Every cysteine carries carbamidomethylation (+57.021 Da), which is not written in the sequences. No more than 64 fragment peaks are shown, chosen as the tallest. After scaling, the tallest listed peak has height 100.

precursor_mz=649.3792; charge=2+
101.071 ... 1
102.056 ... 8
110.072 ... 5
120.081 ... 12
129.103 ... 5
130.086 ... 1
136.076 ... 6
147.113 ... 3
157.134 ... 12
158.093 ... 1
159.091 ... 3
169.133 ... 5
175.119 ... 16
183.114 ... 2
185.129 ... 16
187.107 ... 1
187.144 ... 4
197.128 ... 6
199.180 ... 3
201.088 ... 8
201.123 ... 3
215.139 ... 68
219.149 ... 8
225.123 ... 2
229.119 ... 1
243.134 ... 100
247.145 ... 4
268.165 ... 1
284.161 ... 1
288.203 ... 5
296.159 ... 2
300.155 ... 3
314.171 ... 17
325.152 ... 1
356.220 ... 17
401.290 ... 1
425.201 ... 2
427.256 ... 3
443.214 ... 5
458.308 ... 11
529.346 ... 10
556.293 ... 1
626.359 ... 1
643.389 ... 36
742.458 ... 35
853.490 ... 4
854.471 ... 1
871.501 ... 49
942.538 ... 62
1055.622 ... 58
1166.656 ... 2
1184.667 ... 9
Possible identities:
1. IELAEVNAGIIR (99%)
Calculated monoisotopic mass: 1296.7402 Da; Precursor error: +2.8 ppm; Intensity explained: 89%; Bond coverage: 11 of 11; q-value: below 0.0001; Observed mass: 1296.744 Da; Residues whose order the peaks leave open: none
Assigned peaks: immonium E at 102.056, internal LA-CO at 157.134, y1-NH3 at 158.093, y1 at 175.119, internal LA at 185.129, internal AE at 201.088, internal EV-CO at 201.123, a2 at 215.139, b2-H2O at 225.123, internal EV at 229.119, b2 at 243.134, y2 at 288.203, internal ELA-H2O at 296.159, internal AEV at 300.155, internal ELA at 314.171, b3 at 356.220, y3 at 401.290, b4 at 427.256, internal ELAE at 443.214, y4 at 458.308, y5 at 529.346, b5 at 556.293, y6-NH3 at 626.359, y6 at 643.389, y7 at 742.458, y8-H2O at 853.490, y8-NH3 at 854.471, y8 at 871.501, y9 at 942.538, y10 at 1055.622, y11-H2O at 1166.656, y11 at 1184.667

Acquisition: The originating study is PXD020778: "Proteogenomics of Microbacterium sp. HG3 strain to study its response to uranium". Biological source: Microbacterium sp. Peptides were generated by digestion with trypsin. Spectrometer: Q Exactive HF.